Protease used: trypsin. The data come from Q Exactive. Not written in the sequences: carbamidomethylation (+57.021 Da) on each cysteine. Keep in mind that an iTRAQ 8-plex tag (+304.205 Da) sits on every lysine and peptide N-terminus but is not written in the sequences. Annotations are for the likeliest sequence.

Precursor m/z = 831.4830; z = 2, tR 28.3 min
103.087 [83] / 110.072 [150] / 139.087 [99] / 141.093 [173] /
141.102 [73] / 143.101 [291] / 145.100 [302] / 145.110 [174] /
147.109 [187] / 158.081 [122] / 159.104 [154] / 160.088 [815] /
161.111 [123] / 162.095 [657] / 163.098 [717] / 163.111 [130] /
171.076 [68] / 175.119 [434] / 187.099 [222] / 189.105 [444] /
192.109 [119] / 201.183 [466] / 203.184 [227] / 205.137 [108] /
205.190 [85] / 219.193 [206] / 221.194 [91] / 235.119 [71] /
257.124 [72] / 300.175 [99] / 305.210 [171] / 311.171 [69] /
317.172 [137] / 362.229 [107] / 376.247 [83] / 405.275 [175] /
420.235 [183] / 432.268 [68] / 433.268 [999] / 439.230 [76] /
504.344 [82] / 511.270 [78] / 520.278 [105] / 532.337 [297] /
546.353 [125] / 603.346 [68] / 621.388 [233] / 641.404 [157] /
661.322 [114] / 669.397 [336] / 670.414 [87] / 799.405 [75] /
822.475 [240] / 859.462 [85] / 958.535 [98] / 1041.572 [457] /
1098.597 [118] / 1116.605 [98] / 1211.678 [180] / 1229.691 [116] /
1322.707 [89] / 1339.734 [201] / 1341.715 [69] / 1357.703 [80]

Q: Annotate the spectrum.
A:
175.12  y1
603.35  y5
859.46  y7
958.54  y8
1116.61  y10
1229.69  y11
433.27  b1
546.35  b2
1041.57  y9-H2O
1098.60  y10-H2O
1211.68  y11-H2O
405.28  a1
822.48  precursor-H2O++

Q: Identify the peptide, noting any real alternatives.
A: QLGTVQQVISER (90%)

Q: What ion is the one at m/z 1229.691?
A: The peak at m/z 1229.691 is the ion y11, which here means the last 11 residues (LGTVQQVISER), charge 1+.

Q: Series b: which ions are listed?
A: b1 and b2.

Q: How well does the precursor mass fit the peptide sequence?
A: A theoretical m/z of 831.4780 puts the error at +6.0 ppm.

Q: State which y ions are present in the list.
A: y1, y5, y7, y8, y10 and y11.